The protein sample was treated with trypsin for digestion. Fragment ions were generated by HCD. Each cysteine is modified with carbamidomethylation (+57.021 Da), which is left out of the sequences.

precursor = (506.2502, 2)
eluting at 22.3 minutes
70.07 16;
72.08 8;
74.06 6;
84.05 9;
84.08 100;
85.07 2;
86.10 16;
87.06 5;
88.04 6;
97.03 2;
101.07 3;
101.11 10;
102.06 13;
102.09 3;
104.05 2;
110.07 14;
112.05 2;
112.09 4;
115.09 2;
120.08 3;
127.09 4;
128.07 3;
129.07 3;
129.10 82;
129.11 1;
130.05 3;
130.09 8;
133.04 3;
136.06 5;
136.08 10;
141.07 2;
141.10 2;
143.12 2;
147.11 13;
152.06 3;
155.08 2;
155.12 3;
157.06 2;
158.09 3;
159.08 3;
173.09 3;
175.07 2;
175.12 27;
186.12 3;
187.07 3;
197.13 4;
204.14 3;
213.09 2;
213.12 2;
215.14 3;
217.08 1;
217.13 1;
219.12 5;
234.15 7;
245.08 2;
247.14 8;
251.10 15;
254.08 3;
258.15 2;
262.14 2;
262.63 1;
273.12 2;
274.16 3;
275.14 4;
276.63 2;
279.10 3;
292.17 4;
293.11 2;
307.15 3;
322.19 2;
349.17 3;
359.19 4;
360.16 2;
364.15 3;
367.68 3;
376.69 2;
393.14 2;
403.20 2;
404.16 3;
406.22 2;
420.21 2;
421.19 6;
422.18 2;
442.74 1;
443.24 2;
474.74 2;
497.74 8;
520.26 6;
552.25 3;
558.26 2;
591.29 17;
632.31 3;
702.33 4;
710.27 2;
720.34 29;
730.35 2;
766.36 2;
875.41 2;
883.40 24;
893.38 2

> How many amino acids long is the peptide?
The peptide has 8 residues.

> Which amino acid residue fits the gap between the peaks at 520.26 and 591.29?
Taking the difference yields 71.03, in agreement with alanine (A), residue mass 71.04.

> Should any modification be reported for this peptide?
No, there is none to report.

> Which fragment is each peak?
{"y(1)": 175.12, "y(3)": 421.19, "y(4)": 520.26, "y(5)": 591.29, "y(6)": 720.34, "y(7)": 883.40, "b(2)": 292.17, "y(1)-NH3": 158.09, "y(2)-NH3": 273.12, "y(3)-NH3": 404.16, "y(6)-H2O": 702.33, "b(2)-H2O": 274.16, "b(2)-NH3": 275.14, "b(3)-H2O": 403.20, "a(1)": 101.11, "precursor-NH3 2+": 497.74, "int. YEA": 364.15, "imm. V": 72.08, "imm. E-H2O": 84.05, "imm. K-NH3": 84.08, "imm. D": 88.04, "imm. E": 102.06, "imm. M": 104.05, "imm. R-NH3": 112.09, "imm. Y": 136.08}

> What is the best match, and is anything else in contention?
* KYEAVMDR (0.99)

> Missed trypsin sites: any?
missed=1; after K1.

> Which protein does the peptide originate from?
Proline-serine-threonine phosphatase-interacting protein 1 (PSTPIP1, O43586), residues 118 to 125.